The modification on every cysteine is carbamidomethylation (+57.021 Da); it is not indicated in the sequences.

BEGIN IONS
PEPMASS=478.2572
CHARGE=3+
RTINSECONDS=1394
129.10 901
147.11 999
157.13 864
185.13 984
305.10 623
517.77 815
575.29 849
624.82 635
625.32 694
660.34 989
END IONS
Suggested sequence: IAVDGHGAYFAAIK
Confidence: strong
Modified residues: none
Formula: C67H101N17O18
Bond coverage: 5 of 13
Fragment annotation: 129.10 y1-H2O | 147.11 y1 | 157.13 a2 | 185.13 b2 | 517.77 y10(2+) | 575.29 y11(2+) | 624.82 y12(2+) | 625.32 y12(2+) isotope | 660.34 y13(2+)

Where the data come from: Sample conditions: material: biological traces on historical clothing; extract: SDS-PAGE single band, trypsin digest. Enzymatic digestion was performed using trypsin. The mass spectrometer was Orbitrap Astral.